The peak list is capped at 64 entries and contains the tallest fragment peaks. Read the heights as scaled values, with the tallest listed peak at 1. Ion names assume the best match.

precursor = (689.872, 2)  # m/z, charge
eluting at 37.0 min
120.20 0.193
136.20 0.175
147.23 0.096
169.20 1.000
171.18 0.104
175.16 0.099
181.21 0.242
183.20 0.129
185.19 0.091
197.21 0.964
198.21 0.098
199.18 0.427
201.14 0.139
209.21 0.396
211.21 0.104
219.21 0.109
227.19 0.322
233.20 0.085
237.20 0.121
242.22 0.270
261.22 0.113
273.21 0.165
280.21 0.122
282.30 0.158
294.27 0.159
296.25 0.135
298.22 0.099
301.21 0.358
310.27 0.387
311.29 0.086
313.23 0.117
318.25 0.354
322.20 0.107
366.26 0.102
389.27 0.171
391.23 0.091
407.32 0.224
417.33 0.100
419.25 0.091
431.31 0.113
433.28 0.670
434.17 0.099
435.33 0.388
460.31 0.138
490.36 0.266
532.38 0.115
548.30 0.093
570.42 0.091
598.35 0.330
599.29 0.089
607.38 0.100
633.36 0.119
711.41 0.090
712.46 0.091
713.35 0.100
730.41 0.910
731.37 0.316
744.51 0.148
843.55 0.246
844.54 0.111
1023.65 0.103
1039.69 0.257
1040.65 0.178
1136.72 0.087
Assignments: 296.25 = y2 +YN, 433.28 = y3 +H, 532.38 = y4 +V, 633.36 = y5 +T, 730.41 = y6 +P, 843.55 = y7 +I, 1039.69 = y9 +PV, 227.19 = b2 +EP, 712.46 = y6-H2O, 209.21 = b2-H2O, 322.20 = b3-H2O, 419.25 = b4-H2O, 199.18 = a2, 136.20 = Y immonium, 434.17 = y3 iso1, 731.37 = y6 iso1, 844.54 = y7 iso1, 1040.65 = y9 iso1
Match: EPIPVIPTVHYN
Estimated confidence: 99%
Competing matches: none found
Share of listed intensity explained: 35%
Backbone bonds with an ion: 8 of 11
Specificity: one end was not made by the enzyme

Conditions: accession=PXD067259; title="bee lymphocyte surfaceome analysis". The sample comes from Apis mellifera. Conditions of this sample: material: hemocytes; extract: cell-surface tryptic shaving peptides. Protein digestion was performed with trypsin. MS instrument: Orbitrap Exploris 240 | fragmentation: HCD. Fragment m/z values are accurate only to about 0.5.